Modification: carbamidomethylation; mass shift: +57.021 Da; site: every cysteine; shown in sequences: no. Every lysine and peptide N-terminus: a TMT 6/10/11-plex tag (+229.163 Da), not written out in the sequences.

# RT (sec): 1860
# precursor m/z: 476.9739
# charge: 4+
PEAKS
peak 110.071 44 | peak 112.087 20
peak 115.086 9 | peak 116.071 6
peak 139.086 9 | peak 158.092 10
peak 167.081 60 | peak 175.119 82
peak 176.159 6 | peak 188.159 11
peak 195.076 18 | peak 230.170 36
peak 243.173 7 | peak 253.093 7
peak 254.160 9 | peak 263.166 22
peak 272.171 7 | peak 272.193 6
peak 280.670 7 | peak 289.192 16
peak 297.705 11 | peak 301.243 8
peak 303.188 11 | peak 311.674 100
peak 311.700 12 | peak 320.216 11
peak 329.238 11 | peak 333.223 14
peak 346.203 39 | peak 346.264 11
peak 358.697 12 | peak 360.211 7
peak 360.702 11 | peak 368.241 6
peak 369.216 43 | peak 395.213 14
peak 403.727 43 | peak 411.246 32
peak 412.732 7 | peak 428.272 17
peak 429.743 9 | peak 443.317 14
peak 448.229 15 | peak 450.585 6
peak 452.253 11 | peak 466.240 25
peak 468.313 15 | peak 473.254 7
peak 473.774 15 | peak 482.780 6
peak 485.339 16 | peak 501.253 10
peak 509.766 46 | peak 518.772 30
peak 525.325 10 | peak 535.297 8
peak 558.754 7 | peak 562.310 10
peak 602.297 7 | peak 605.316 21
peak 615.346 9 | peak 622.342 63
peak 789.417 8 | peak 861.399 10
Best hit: VRHDS[+79.9663]PDPS[+79.9663]PPRR
Assignment confidence: 99%
Runners-up: none
Modified residues: phosphorylation on S5 and phosphorylation on S9 | Calculated monoisotopic mass: 1903.8658 Da | Precursor error: +0.4 ppm | Bond coverage: 8 of 12 | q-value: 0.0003 | Source protein: BUD13 homolog (BUD13, Q9BRD0) | Position in protein: 218-230 | Precursor neutral mass: 1903.866 Da | Stretches of unproven order: S5-D7, P8-S9, P11-R12
Fragment annotation: y_1 175.119 | y_3 428.272 | y_4 525.325 | y_4^2+ 263.166 | b_1 329.238 | b_2 485.339 | b_2^2+ 243.173 | b_3^2+ 311.700 | b_4^2+ 369.216 | b_7^2+ 558.754 | y_1-NH3 158.092 | y_3-NH3 411.246 | y_6-H3PO4^2+ 346.203 | b_2-NH3 468.313 | b_3-NH3^2+ 303.188 | b_4-H2O^2+ 360.211 | b_4-NH3^2+ 360.702 | b_5-H3PO4^2+ 403.727 | b_6-H3PO4^2+ 452.253 | b_7-H3PO4^2+ 509.766 | a_1 301.243 | int(HD) 253.093 | int(PR) 254.160 | H immonium 110.071 | R-NH3 immonium 112.087 | whole tag 230.170

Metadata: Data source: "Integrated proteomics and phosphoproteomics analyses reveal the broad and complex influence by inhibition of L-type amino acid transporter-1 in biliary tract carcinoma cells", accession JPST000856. Sample: Homo sapiens. Conditions of this sample: strain: KKU-213; material: biliary tract cancer cells; extract: IMAC phosphopeptide enrichment. Cleavage enzyme: trypsin. Data were collected on Q Exactive.